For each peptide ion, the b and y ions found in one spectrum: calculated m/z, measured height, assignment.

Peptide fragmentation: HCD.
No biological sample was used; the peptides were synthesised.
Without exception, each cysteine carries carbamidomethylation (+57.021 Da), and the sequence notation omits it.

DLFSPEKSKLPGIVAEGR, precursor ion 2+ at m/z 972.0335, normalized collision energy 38
175.119	9	y1
229.118	35	b2
232.140	22	y2
361.183	4	y3
376.187	13	b3
432.220	8	y4
463.219	6	b4
531.289	8	y5
560.271	1	b5
627.880	4	y12(2+)
644.373	2	y6
689.314	1	b6
692.401	1	y13(2+)
701.394	6	y7
740.928	10	y14(2+)
756.427	1	b14(2+)
784.444	6	y15(2+)
798.447	100	y8
857.978	1	y16(2+)
904.441	2	b8
911.531	30	y9
914.520	1	y17(2+)
1032.536	2	b9
1039.626	17	y10
1126.658	37	y11
1145.620	2	b10
1254.753	10	y12
1383.795	3	y13
1480.848	6	y14
1567.880	1	y15

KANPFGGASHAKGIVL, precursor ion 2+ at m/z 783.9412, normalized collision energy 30
132.102	12	y1
200.139	15	b2
231.170	10	y2
314.182	26	b3
519.759	28	b11(2+)
529.371	14	y5
583.807	36	b12(2+)
612.318	67	b13(2+)
627.354	24	y13(2+)
668.860	100	b14(2+)
718.394	98	b15(2+)
830.416	13	b9
967.474	16	b10
1009.579	16	y11
1038.512	25	b11
1253.700	28	y13

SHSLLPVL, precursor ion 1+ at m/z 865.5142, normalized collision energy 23
225.098	2	b2
312.130	2	b3
328.223	6	y3
425.214	15	b4
441.307	4	y4
538.298	100	b5
554.391	1	y5
635.351	2	b6
641.423	1	y6
734.420	11	b7

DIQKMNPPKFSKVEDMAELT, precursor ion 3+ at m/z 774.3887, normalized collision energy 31
120.066	75	y1
229.118	55	b2
233.150	91	y2
357.177	47	b3
362.192	5	y3
365.681	5	b6(2+)
485.272	11	b4
600.316	9	b10(2+)
616.312	40	b5
707.879	16	b12(2+)
730.355	100	b6
757.413	30	b13(2+)
796.405	9	y14(2+)
821.935	32	b14(2+)
827.408	14	b7
879.448	28	b15(2+)
944.968	18	b16(2+)
980.487	40	b17(2+)
982.995	9	y17(2+)
1045.008	78	b18(2+)
1101.550	12	b19(2+)
1286.656	10	b11

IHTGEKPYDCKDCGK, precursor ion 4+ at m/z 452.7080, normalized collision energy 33
147.113	9	y1
204.134	13	y2
251.150	68	b2
304.147	4	y5(2+)
352.198	9	b3
364.165	41	y3
381.492	29	y9(3+)
382.208	1	b7(2+)
384.162	100	y6(2+)
409.219	2	b4
424.190	2	y10(3+)
441.676	9	y7(2+)
463.740	1	b8(2+)
479.192	46	y4
482.222	1	b12(3+)
486.211	7	y12(3+)
519.894	24	y13(3+)
521.254	7	b9(2+)
523.208	30	y8(2+)
538.262	10	b5
554.573	4	b14(3+)
565.580	22	y14(3+)
571.734	74	y9(2+)
601.269	1	b10(2+)
607.287	14	y5
635.781	10	y10(2+)
666.357	3	b6
700.303	3	y11(2+)
728.813	12	y12(2+)
767.317	17	y6
779.337	9	y13(2+)
882.344	20	y7
1045.408	11	y8
1142.460	12	y9

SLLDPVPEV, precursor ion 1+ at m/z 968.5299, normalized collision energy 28
201.123	15	b2
314.207	6	b3
344.182	100	y3
429.234	35	b4
443.250	3	y4
526.287	24	b5
540.303	25	y5
625.356	72	b6
655.330	8	y6

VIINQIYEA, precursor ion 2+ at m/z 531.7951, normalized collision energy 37
213.160	100	b2
219.098	15	y2
326.244	35	b3
440.287	29	b4
568.345	79	b5
681.429	27	b6

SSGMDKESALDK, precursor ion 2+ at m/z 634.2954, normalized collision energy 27
147.113	51	y1
175.071	9	b2
232.093	24	b3
262.140	77	y2
363.133	6	b4
375.224	15	y3
478.160	19	b5
518.753	6	y9(2+)
533.293	20	y5
547.263	100	y10(2+)
590.779	54	y11(2+)
606.255	6	b6
662.336	26	y6
735.298	23	b7
790.430	38	y7
822.330	7	b8
893.367	9	b9
905.457	47	y8
1006.451	34	b10
1093.519	26	y10
1121.478	46	b11

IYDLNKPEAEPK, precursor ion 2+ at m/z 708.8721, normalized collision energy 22
147.113	10	y1
244.166	100	y2
277.155	15	b2
373.208	5	y3
392.182	30	b3
444.245	18	y4
505.266	7	b4
513.285	13	y9(2+)
570.798	49	y10(2+)
619.309	10	b5
635.819	2	b11(2+)
652.330	41	y11(2+)
670.341	46	y6
747.404	10	b6
798.436	13	y7
912.479	22	y8
1025.563	9	y9
1044.536	3	b9
1140.589	22	y10
1173.579	52	b10